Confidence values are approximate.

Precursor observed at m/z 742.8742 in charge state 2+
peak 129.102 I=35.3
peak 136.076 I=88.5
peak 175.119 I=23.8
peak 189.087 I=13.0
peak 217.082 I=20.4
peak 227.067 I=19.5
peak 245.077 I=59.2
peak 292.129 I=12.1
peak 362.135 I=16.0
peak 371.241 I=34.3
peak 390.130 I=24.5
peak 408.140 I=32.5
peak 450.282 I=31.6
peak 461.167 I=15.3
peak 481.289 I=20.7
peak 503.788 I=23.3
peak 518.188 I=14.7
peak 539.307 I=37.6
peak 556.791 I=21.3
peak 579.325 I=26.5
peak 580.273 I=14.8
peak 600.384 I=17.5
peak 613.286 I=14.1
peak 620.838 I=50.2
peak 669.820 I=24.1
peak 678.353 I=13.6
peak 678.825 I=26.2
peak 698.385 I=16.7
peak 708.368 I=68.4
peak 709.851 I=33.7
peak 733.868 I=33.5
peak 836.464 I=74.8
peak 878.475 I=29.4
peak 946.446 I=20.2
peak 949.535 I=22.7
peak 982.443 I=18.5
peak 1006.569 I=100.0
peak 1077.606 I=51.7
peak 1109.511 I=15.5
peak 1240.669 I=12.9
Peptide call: EDYAGLKEEFRK, probability 99%
Chemical formula: C66H101N17O22; Calculated mass: 1483.7307 Da; Share of listed intensity explained: 71%; Backbone bonds with an ion: 9 of 11; Protein's organism: Homo sapiens; Precursor neutral mass: 1483.734 Da
Identified fragments: 450.282 y3+, 579.325 y4+, 708.368 y5+, 836.464 y6+, 1006.569 y8+, 503.788 y8++, 1077.606 y9+, 539.307 y9++, 1240.669 y10+, 620.838 y10++, 678.353 y11++, 245.077 b2+, 408.140 b3+, 669.820 b11++, 129.102 y1-H2O+, 227.067 b2-H2O+, 390.130 b3-H2O+, 461.167 b4-H2O+, 518.188 b5-H2O+, 217.082 a2+, 733.868 precursor-H2O++, 292.129 int YAG, 136.076 Y immonium

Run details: Biological source: Homo sapiens. The sample: clinical group: histologically normal; time: fetal; material: liver; extract: basic reversed-phase peptide fractionation; method: basic reversed-phase fractionation, LTQ Orbitrap Elite; fraction: 16. The peptides result from digestion with trypsin. MS/MS fragmentation: HCD.